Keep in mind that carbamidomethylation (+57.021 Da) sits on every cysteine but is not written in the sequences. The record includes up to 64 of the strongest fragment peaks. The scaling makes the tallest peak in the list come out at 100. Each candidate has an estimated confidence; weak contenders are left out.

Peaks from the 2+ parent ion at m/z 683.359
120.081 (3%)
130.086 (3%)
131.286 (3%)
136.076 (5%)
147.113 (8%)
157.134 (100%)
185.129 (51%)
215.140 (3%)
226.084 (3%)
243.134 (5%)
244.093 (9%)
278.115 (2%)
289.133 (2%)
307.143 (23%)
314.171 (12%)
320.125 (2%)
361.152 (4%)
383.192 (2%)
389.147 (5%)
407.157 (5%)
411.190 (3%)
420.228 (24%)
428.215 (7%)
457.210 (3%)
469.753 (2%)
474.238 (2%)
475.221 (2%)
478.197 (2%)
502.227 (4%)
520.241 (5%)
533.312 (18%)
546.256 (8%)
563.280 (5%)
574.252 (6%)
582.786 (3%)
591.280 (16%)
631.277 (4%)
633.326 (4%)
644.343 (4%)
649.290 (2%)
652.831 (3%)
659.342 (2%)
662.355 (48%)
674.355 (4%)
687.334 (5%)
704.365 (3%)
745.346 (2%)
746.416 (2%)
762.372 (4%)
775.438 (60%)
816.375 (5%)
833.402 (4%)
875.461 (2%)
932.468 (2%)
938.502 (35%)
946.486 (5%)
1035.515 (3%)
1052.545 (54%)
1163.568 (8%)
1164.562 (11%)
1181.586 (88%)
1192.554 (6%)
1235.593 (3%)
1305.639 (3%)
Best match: AIENYIEILCK
P(correct): 99%
Competing matches: none close
Formula: C61H100N14O19S | Monoisotopic mass: 1364.7010 Da | Intensity explained: 90% | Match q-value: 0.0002 | Protein match: Pre-mRNA-splicing factor cwf3 (cwf3, Q9P7R9) | Position in protein: 177-187 | Measured neutral mass: 1364.703 Da | Residues the ladder does not order: A1-I2
Fragment assignments: 147.113 (y1 +K), 307.143 (y2 +C), 420.228 (y3 +L), 533.312 (y4 +I), 662.355 (y5 +E), 775.438 (y6 +I), 938.502 (y7 +Y), 469.753 (y7++), 1052.545 (y8 +N), 1181.586 (y9 +E), 185.129 (b2 +AI), 314.171 (b3 +E), 428.215 (b4 +N), 591.280 (b5 +Y), 704.365 (b6 +I), 833.402 (b7 +E), 946.486 (b8 +I), 130.086 (y1-NH3), 289.133 (y2-H2O), 644.343 (y5-H2O), 1035.515 (y8-NH3), 1163.568 (y9-H2O), 1164.562 (y9-NH3), 582.786 (y9-NH3++), 411.190 (b4-NH3), 574.252 (b5-NH3), 687.334 (b6-NH3), 816.375 (b7-NH3), 157.134 (a2), 563.280 (a5), 674.355 (precursor-H2O++), 215.140 (int. IE-CO), 226.084 (int. EN-H2O), 243.134 (int. IE), 244.093 (int. EN), 278.115 (int. NY), 389.147 (int. ENY-H2O), 407.157 (int. ENY), 520.241 (int. IENY), 136.076 (imm. Y)

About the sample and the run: Derived from Schizosaccharomyces pombe. Conditions of this sample: strain: h- cwf28-TAP::KanMX4; genotype: Cwf28 C-terminally TAP-tagged; material: tandem affinity purification eluate from cells; treatment: bait: Cwf28-TAP; medium: YE + 5S, 32 °C; extract: tandem affinity purification, tryptic digest. Protein digestion was performed with trypsin. Setup: LTQ Orbitrap Elite, HCD.